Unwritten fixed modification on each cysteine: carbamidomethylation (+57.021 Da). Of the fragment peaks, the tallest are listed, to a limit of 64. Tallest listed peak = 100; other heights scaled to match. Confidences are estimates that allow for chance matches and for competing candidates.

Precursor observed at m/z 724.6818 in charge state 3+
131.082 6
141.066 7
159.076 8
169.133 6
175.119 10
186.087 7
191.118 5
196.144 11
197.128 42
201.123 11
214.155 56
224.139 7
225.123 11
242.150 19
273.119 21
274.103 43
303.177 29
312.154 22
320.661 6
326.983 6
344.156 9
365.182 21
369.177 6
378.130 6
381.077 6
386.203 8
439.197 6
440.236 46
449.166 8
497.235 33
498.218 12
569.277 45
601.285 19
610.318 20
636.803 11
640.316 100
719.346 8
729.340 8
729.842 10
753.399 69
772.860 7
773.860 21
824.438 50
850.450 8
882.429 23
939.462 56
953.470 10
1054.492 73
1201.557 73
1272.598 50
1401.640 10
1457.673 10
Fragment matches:
- 131.08: int. SA-CO
- 141.07: int. SA-H2O
- 159.08: int. SA
- 175.12: y1+
- 186.09: int. GQ
- 201.12: int. LS
- 214.16: a2+
- 224.14: b2-H2O+
- 225.12: b2-NH3+
- 242.15: b2+
- 273.12: int. SGQ
- 274.10: int. SAD
- 303.18: y2+
- 312.15: b3-NH3+
- 320.66: y5++
- 344.16: int. SGQA
- 378.13: int. FDD
- 386.20: int. LSGQ
- 440.24: y3+
- 449.17: int. AFDD
- 497.24: b5-H2O+
- 498.22: b5-NH3+
- 569.28: y4+
- 601.29: y10++
- 610.32: b6-H2O+
- 636.80: y11++
- 640.32: y5+
- 729.34: y13++
- 729.84: y13++ iso1
- 753.40: y6+
- 772.86: y14++
- 824.44: y7+
- 882.43: b9-H2O+
- 939.46: y8+
- 953.47: b10-H2O+
- 1054.49: y9+
- 1201.56: y10+
- 1272.60: y11+
- 1457.67: y13+
Best candidate: QLSADLSGQAFDDALAEHQR
Confidence: secure, 99%
Mods: none | Molecular formula: C91H142N28O34 | Precursor error: -0.3 ppm | Matched intensity: 87% | Source protein: Myomesin-3 (Myom3, A2ABU4) | Location: 1305-1324 | Protein's organism: Mus musculus | Observed mass: 2171.024 Da | Order not fixed by the main ion series: Q1-L2, S3-L6, G8-Q9

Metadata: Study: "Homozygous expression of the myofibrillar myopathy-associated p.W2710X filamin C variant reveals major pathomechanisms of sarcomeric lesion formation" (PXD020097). The sample was obtained from Mus musculus. The sample: material: soleus muscle fiber sarcoplasm, laser-microdissected; extract: tryptic digest. Proteolysis: trypsin. The mass spectrometer used for acquisition was Q Exactive.